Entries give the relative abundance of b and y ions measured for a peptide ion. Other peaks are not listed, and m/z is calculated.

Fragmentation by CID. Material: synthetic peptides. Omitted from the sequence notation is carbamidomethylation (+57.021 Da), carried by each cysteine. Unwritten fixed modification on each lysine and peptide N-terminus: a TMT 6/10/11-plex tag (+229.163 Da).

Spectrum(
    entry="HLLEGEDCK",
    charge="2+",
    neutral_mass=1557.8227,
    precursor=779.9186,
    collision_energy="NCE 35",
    peak_list=[(367.229, 38, "b1"), (376.276, 7, "y1"), (480.313, 37, "b2"), (536.306, 100, "y2"), (592.284, 2, "b8^2"), (593.397, 32, "b3"), (651.333, 19, "y3"), (722.440, 46, "b4"), (837.397, 59, "y5"), (908.504, 16, "b6"), (966.440, 33, "y6"), (1023.531, 70, "b7"), (1079.524, 51, "y7"), (1183.562, 3, "b8"), (1192.608, 37, "y8")]
)

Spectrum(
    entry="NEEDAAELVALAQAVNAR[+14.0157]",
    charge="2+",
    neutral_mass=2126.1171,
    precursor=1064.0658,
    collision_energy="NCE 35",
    peak_list=[(344.213, 5, "b1"), (374.215, 2, "y3"), (473.283, 15, "y4"), (544.320, 6, "y5"), (602.298, 16, "b3"), (672.379, 13, "y6"), (717.325, 100, "b4"), (743.416, 27, "y7"), (788.362, 27, "b5"), (856.500, 23, "y8"), (859.399, 33, "b6"), (892.463, 1, "y17^2"), (927.537, 57, "y9"), (988.442, 60, "b7"), (1026.605, 38, "y10"), (1101.526, 48, "b8"), (1139.690, 35, "y11"), (1200.595, 48, "b9"), (1268.732, 25, "y12"), (1271.632, 37, "b10"), (1339.769, 26, "y13"), (1384.716, 24, "b11"), (1410.806, 86, "y14"), (1455.753, 13, "b12"), (1525.833, 17, "y15"), (1583.811, 6, "b13"), (1654.876, 13, "y16"), (1753.917, 3, "b15"), (1783.918, 4, "y17"), (1867.960, 1, "b16"), (1938.997, 3, "b17")]
)

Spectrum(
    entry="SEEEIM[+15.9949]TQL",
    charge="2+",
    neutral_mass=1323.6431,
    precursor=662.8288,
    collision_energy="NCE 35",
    peak_list=[(260.160, 6, "y2"), (317.202, 1, "b1"), (361.208, 18, "y3"), (446.245, 4, "b2"), (508.244, 23, "y4"), (575.287, 12, "b3"), (621.328, 15, "y5"), (704.330, 18, "b4"), (750.370, 4, "y6"), (817.414, 72, "b5"), (879.413, 4, "y7"), (964.449, 100, "b6"), (1065.497, 27, "b7")]
)

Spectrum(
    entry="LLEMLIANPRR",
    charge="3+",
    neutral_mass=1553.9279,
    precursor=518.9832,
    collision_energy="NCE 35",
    peak_list=[(175.119, 22, "y1"), (214.640, 6, "y3^2"), (271.662, 5, "y4^2"), (307.180, 10, "y5^2"), (331.220, 2, "y2"), (343.254, 8, "b1"), (363.722, 7, "y6^2"), (420.264, 5, "y7^2"), (428.273, 19, "y3"), (456.338, 10, "b2"), (485.784, 49, "y8^2"), (542.316, 11, "y4"), (550.306, 5, "y9^2"), (585.381, 55, "b3"), (606.848, 22, "y10^2"), (613.353, 22, "y5"), (690.915, 100, "b10^2"), (716.421, 64, "b4"), (726.437, 7, "y6"), (829.505, 61, "b5"), (839.521, 1, "y7"), (942.590, 9, "b6"), (1013.627, 5, "b7"), (1127.670, 4, "b8"), (1224.722, 1, "b9")]
)

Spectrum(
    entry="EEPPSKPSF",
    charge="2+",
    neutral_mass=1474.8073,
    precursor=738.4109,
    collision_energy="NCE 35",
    peak_list=[(350.171, 2, "y3"), (359.213, 23, "b1"), (446.260, 2, "y6^2"), (488.255, 73, "b2"), (494.787, 7, "y7^2"), (563.829, 49, "b6^2"), (585.308, 4, "b3"), (612.355, 2, "b7^2"), (655.871, 19, "b8^2"), (682.361, 2, "b4"), (707.429, 15, "y4"), (769.393, 3, "b5"), (794.461, 4, "y5"), (891.514, 8, "y6"), (988.567, 100, "y7"), (1117.609, 7, "y8"), (1126.651, 2, "b6")]
)

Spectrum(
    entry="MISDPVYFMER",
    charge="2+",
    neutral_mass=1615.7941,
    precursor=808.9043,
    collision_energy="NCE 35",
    peak_list=[(361.211, 9, "b1"), (474.295, 6, "b2"), (561.327, 4, "b3"), (582.270, 2, "y4"), (676.354, 92, "b4"), (745.334, 3, "y5"), (773.406, 3, "b5"), (844.402, 2, "y6"), (872.475, 8, "b6"), (941.455, 100, "y7"), (1035.538, 6, "b7"), (1056.482, 2, "y8"), (1143.514, 7, "y9"), (1182.607, 3, "b8"), (1256.598, 7, "y10"), (1313.647, 1, "b9"), (1442.690, 4, "b10")]
)

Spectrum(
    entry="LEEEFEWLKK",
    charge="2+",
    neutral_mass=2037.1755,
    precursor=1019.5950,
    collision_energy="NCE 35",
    peak_list=[(343.254, 16, "b1"), (376.276, 47, "y1"), (472.297, 51, "b2"), (581.373, 6, "y5^2"), (601.339, 51, "b3"), (654.908, 30, "y6^2"), (719.429, 18, "y7^2"), (730.382, 70, "b4"), (733.534, 95, "y2"), (783.950, 32, "y8^2"), (831.961, 69, "b9^2"), (846.618, 70, "y3"), (848.472, 20, "y9^2"), (877.450, 57, "b5"), (1006.493, 77, "b6"), (1032.697, 100, "y4"), (1161.740, 44, "y5"), (1192.572, 51, "b7"), (1305.656, 41, "b8"), (1308.808, 63, "y6"), (1437.851, 34, "y7"), (1566.893, 25, "y8"), (1662.914, 40, "b9"), (1695.936, 24, "y9")]
)